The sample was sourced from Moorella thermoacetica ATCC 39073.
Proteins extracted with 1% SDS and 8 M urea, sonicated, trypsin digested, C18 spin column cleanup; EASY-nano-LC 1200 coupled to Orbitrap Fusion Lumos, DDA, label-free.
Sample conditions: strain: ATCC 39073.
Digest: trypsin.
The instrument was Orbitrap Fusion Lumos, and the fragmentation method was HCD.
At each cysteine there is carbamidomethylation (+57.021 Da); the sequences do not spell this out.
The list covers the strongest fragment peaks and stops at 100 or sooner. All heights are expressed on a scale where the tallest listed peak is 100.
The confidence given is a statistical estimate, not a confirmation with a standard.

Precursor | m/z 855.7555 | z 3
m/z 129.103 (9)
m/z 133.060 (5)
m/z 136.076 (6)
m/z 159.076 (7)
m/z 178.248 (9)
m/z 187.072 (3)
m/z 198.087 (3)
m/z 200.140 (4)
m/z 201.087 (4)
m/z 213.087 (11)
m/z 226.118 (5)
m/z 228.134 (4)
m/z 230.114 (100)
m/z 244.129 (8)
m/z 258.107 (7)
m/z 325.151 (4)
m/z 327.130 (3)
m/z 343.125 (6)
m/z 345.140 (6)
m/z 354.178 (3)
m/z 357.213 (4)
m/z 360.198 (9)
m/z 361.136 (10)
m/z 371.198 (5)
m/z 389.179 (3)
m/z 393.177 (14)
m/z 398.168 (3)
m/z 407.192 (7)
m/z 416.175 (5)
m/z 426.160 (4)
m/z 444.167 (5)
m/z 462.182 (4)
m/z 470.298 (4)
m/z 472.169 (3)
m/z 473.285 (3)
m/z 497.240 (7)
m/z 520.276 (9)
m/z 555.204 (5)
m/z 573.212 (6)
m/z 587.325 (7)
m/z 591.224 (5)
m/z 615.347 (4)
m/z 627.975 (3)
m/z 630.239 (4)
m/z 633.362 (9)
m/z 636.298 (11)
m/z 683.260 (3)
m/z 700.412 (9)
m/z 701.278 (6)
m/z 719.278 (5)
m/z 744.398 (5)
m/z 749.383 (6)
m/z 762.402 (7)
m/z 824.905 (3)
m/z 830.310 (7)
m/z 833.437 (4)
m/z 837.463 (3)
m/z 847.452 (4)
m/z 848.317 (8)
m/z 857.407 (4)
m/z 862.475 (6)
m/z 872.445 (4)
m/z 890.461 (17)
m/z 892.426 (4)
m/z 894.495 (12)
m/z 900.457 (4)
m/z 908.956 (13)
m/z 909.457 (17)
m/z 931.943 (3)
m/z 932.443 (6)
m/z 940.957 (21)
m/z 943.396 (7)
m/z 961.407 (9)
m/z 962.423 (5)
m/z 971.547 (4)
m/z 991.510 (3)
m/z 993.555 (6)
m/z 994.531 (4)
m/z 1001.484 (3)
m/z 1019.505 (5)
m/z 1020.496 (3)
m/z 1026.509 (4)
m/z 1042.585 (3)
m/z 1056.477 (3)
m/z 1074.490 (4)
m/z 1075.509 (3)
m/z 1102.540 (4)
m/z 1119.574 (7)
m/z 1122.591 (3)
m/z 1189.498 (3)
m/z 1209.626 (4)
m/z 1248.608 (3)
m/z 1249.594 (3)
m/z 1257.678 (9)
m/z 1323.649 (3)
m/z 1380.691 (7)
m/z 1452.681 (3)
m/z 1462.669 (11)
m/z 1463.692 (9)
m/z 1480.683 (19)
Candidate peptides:
  ASGEAVGLPAGQM[+15.9949]GNSEVGHLNIGAGR (99%)
PTMs: oxidation on M13
Molecular formula: C105H173N35O38S
Monoisotopic mass: 2564.2401 Da
Share of listed intensity explained: 24%
Backbone bonds with an ion: 15 of 26
Precursor neutral mass: 2564.245 Da
Annotated peaks: 159.076 -> b2 | 198.087 -> b3-H2O | 327.130 -> b4-H2O | 345.140 -> b4 | 360.198 -> y4 | 398.168 -> b5-H2O | 416.175 -> b5 | 473.285 -> y5 | 497.240 -> b6-H2O | 587.325 -> y6 | 700.412 -> y7 | 837.463 -> y8 | 892.426 -> y18^2 | 894.495 -> y9 | 908.956 -> y19-CH4SO^2 | 909.457 -> y19-CH4SO^2 isotope | 931.943 -> y19-H2O^2 | 932.443 -> y19-NH3^2 | 940.957 -> y19^2 | 993.555 -> y10 | 1020.496 -> b12-H2O | 1102.540 -> y23-NH3^2 | 1122.591 -> y11 | 1209.626 -> y12 | 1380.691 -> y14